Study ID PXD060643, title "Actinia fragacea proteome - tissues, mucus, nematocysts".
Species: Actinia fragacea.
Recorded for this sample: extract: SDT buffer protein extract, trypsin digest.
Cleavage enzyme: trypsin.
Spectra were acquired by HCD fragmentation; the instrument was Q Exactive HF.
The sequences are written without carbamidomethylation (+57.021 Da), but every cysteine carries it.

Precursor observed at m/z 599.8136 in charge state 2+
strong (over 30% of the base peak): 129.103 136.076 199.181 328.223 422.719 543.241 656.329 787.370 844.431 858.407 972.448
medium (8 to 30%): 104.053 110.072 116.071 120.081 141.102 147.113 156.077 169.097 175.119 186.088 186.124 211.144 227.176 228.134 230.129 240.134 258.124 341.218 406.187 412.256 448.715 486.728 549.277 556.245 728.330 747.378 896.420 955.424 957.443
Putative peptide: IINAMLHACR
Conf.: 99%
Chemical formula: C50H87N17O13S2
Theoretical neutral mass: 1197.6111 Da
Matched intensity: 54%
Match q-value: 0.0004
Ions assigned: [(104.05, "imm M"), (110.07, "imm H"), (175.12, "y(1)"), (186.09, "int. NA"), (199.18, "a(2)"), (227.18, "b(2)"), (228.13, "int. IN"), (341.22, "b(3)"), (406.19, "y(3)"), (412.26, "b(4)"), (486.73, "y(8)^2"), (543.24, "y(4)"), (656.33, "y(5)"), (787.37, "y(6)"), (858.41, "y(7)"), (955.42, "y(8)-NH3"), (972.45, "y(8)")]